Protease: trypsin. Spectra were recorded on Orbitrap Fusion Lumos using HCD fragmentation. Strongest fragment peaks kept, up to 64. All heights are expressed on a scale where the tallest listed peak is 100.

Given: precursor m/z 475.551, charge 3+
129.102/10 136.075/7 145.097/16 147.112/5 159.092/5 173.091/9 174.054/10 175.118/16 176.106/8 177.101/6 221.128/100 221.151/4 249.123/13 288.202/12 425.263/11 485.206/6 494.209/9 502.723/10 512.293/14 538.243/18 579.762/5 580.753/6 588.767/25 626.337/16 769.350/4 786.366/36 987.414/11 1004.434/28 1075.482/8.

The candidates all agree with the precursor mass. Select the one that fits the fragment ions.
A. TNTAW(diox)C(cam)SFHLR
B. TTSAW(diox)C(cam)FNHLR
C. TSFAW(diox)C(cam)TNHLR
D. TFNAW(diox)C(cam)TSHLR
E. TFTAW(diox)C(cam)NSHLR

E
Matched b and y ions: 3 for A, 3 for B, 3 for C, 6 for D and 12 for E.

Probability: 90%
Assignments:
internal TA-CO: 145.10
imm(W): 159.09
internal TA: 173.09
y1: 175.12
a2: 221.13
b2: 249.12
y2: 288.20
y3: 425.26
y7-NH3++: 494.21
y7++: 502.72
y4: 512.29
y8++: 538.24
y9-H2O++: 579.76
y9++: 588.77
y5: 626.34
y6-NH3: 769.35
y6: 786.37
y7-NH3: 987.41
y7: 1004.43
y8: 1075.48